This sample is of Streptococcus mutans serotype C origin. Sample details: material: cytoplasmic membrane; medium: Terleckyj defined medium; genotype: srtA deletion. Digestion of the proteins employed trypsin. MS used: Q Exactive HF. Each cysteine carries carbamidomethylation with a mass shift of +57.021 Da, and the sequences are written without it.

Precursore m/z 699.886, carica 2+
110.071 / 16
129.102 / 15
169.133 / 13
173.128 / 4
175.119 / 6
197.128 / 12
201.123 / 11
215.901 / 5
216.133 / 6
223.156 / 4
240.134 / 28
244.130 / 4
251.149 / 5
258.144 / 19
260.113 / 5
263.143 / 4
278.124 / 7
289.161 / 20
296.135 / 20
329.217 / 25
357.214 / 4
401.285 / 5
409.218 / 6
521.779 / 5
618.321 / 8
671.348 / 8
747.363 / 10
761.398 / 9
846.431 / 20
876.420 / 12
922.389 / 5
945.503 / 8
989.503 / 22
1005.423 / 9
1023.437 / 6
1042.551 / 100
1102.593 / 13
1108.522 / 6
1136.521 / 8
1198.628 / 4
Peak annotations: 175.119 = y1, 289.161 = y2, 618.321 = y5, 747.363 = y6, 846.431 = y7, 945.503 = y8, 1042.551 = y9, 521.779 = y9++, 1198.628 = y11, 201.123 = b2, 258.144 = b3, 357.214 = b4, 240.134 = b3-H2O, 173.128 = a2, 329.217 = a4, 169.133 = int(VP-CO), 197.128 = int(VP), 244.130 = int(SGV)
Likeliest peptide: ISGVPVVETLDNR
Estimated confidence: near certain
Mods: none
Formula: C60H103N17O21
Explained intensity: 61%
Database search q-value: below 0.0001